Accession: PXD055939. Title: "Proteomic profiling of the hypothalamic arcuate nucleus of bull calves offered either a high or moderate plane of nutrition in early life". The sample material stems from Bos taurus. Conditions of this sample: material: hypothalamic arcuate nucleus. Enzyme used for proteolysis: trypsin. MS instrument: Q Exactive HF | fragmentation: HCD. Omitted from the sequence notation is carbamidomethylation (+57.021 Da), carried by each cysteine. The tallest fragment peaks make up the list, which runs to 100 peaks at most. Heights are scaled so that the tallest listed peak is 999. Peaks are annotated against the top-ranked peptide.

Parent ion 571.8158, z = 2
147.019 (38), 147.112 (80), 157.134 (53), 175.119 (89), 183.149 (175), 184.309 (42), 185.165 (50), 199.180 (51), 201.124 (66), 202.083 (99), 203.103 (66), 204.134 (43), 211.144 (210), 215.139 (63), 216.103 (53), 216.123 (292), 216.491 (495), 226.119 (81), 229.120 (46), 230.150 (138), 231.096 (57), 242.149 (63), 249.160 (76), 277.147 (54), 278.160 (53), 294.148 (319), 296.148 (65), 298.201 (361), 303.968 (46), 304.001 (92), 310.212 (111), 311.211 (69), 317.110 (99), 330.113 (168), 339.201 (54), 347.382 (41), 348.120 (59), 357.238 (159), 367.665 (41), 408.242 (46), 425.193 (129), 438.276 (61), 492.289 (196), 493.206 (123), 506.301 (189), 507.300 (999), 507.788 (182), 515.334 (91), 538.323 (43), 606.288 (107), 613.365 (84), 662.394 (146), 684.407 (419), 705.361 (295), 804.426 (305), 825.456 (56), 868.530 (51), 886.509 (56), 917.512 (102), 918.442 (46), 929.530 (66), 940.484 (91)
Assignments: 147.112 y1, 204.134 y2, 493.206 y4, 606.288 y5, 705.361 y6, 804.426 y7, 917.512 y8, 507.788 y9^2, 226.119 b3, 339.201 b4, 438.276 b5
Assignment: GAPLVVICQ[Deamidated]GK
Estimated probability: 99%
Other possibilities: n/a
Formula: C50H87N13O15S; Calculated mass: 1141.6165 Da; Explained intensity: 18%; Order not shown by the fragments: G1-A2, C8-Q9